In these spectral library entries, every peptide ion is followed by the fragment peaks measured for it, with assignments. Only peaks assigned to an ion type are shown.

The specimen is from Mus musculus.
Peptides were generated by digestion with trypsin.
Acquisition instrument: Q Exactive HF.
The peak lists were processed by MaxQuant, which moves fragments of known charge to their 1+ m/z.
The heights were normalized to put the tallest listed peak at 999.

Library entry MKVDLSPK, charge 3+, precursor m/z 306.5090
147.113: 460 (y1+) | 157.097: 38 (y3-H2O++) | 166.103: 51 (y3++) |
226.155: 140 (y2-H2O+) | 244.165: 999 (y2+) | 331.198: 445 (y3+) |
385.231: 61 (y7-NH3++) | 393.740: 99 (y7++) | 457.216: 53 (b4-NH3+) |
474.239: 130 (b4+) | 559.310: 171 (y5+) | 658.377: 145 (y6+)
Confidence: high